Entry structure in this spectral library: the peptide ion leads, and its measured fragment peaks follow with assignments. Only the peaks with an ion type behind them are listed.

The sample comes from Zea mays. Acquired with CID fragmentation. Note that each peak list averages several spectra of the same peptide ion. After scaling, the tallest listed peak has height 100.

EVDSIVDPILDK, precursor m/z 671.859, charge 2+
(201.12, 6) "a2"
(229.11, 4) "b2"
(326.13, 12) "b3-H2O"
(375.22, 6) "y3"
(413.16, 23) "b4-H2O"
(431.17, 10) "b4"
(432.18, 4) "b4+i"
(516.27, 4) "a5"
(526.24, 24) "b5-H2O"
(544.25, 7) "b5"
(585.35, 52) "y5"
(625.31, 7) "b6-H2O"
(662.85, 4) "precursor-H2O^2"
(700.38, 43) "y6"
(758.34, 5) "b7"
(799.45, 100) "y7"
(912.53, 30) "y8"
(999.56, 19) "y9"
(1114.58, 41) "y10"
Chance of being right: 99%